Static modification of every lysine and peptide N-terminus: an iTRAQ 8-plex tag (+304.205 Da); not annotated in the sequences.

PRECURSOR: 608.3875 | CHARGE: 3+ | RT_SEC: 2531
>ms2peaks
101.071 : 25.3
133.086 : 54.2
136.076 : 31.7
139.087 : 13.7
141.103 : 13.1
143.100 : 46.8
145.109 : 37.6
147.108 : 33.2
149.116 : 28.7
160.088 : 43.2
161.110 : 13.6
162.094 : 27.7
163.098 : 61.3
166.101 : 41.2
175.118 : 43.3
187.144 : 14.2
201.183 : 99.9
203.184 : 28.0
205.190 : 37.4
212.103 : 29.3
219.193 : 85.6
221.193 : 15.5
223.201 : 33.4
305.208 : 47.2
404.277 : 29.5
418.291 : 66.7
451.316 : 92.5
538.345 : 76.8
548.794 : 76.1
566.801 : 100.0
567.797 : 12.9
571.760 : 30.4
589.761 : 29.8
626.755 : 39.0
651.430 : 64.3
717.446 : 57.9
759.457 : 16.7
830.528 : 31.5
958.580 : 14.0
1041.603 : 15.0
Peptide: ILEGLQTILSK 99%
Mods: only the fixed ones; Calculated monoisotopic mass: 1822.1389 Da; Mass error: +1.0 ppm; Share of listed intensity explained: 27%; Measured neutral mass: 1822.141 Da
Marked peaks: 101.071 Imm-Q, 418.291 b1, 451.316 y1, 538.345 y2, 651.430 y3, 717.446 b4, 830.528 b5, 958.580 b6, 1041.603 b7-H2O

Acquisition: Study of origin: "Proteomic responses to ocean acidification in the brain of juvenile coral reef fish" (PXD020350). The sample under study is from Acanthochromis polyacanthus. Sample conditions: material: whole brain; time: juvenile, 5 weeks old; extract: protein, tryptic peptides, SCX fractionated; mixed channels: control and elevated CO2 (short-term, long-term, inter-generational) for sensitive and tolerant parental phenotypes. The enzyme used for digestion was trypsin. For these measurements the instrument was Q Exactive HF.